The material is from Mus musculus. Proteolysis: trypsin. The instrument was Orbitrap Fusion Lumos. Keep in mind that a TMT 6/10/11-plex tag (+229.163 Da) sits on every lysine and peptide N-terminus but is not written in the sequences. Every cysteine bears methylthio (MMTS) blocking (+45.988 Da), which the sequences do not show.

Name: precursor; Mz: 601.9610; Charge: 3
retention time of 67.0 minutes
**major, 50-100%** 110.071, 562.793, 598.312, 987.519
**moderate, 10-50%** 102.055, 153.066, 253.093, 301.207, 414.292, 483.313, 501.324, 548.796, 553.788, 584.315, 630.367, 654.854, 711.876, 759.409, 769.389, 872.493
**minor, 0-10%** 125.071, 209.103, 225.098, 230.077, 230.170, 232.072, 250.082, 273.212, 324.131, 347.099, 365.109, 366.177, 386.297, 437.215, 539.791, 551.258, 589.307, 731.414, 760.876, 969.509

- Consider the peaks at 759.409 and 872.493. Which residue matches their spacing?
  A gap of 113.084 fits leucine or isoleucine (L/I), residue mass 113.084.

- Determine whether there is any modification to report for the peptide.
  Yes: oxidation on M13.

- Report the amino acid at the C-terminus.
  T, threonine.

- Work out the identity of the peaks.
  * 301.207 = b1
* 414.292 = b2
* 501.324 = b3
* 630.367 = b4
* 759.409 = b5
* 872.493 = b6
* 987.519 = b7
* 562.793 = b8 2+
* 598.312 = b9 2+
* 654.854 = b10 2+
* 711.876 = b11 2+
* 769.389 = b12 2+
* 102.055 = y1-H2O
* 483.313 = b3-H2O
* 969.509 = b7-H2O
* 553.788 = b8-H2O 2+
* 589.307 = b9-H2O 2+
* 760.876 = b12-NH3 2+
* 273.212 = a1
* 386.297 = a2
* 731.414 = a5
* 209.103 = int. HA
* 225.098 = int. DH-CO
* 230.077 = int. ND
* 253.093 = int. DH
* 324.131 = int. DHA
* 366.177 = int. LDH
* 437.215 = int. LDHA
* 110.071 = imm. H
* 230.170 = whole tag

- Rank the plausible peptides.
  AISEELDHALNDM(ox)T (99%)

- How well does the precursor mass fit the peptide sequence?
  Computed m/z 601.9593, giving +2.9 ppm error.

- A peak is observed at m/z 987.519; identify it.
  m/z 987.519 = b7; the first 7 residues (AISEELD), charge 1+.

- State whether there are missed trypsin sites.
  No.

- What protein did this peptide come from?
  Tropomyosin alpha-1 chain (Tpm1, P58771), residues 269 to 282.